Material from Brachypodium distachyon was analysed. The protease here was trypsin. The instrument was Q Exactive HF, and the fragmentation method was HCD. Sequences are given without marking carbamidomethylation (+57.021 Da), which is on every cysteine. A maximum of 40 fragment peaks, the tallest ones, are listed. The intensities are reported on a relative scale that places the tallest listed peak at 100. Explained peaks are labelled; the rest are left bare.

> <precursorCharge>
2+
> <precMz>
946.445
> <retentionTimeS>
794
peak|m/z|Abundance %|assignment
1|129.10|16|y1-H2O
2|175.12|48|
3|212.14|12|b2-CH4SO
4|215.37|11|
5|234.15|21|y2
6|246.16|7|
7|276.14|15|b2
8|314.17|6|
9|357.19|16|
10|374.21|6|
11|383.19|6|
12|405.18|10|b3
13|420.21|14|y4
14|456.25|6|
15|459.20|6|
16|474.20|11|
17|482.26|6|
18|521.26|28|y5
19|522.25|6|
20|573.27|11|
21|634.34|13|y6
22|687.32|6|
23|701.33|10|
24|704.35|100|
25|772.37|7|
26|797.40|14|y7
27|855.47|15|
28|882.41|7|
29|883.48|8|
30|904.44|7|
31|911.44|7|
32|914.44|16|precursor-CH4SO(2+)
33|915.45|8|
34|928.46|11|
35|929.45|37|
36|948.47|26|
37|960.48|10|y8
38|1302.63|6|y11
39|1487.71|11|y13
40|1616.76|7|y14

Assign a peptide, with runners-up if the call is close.
M(ox)KEGQNDIYYITGESK
Reliability: high

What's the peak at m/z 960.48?
Identity of m/z 960.48: y8 - the last 8 residues (YYITGESK), charge 1+.